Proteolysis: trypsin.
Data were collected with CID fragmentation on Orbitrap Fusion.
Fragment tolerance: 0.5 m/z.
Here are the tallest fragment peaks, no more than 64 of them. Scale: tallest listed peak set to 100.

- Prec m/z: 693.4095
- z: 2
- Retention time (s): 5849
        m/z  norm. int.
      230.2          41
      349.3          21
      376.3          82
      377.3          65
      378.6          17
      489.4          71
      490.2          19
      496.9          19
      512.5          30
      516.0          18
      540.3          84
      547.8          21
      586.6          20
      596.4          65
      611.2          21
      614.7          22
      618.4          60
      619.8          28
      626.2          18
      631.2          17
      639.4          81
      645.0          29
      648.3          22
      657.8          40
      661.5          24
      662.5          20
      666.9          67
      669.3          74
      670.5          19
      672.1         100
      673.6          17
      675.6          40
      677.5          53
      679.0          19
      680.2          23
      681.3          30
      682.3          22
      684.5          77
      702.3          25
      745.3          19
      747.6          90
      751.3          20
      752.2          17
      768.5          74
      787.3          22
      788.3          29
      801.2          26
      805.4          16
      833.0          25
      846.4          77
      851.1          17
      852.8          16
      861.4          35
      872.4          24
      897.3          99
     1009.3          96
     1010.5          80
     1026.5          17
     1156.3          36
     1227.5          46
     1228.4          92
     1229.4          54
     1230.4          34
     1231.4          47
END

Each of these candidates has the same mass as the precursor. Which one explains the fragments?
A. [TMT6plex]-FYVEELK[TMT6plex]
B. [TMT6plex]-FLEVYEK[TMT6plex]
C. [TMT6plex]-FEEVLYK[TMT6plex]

A; [TMT6plex]-FYVEELK[TMT6plex]. b and y ions that find a matching peak: 11 for A, 6 for B and 5 for C.

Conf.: 99%
Peak identities: a1 349.3; y1 376.3; y2 489.4; y2+i 490.2; b2 540.3; a3 611.2; y3 618.4; b3 639.4; p-H2O^2 684.5; y4 747.6; b4 768.5; y5 846.4; b5 897.3; y6 1009.3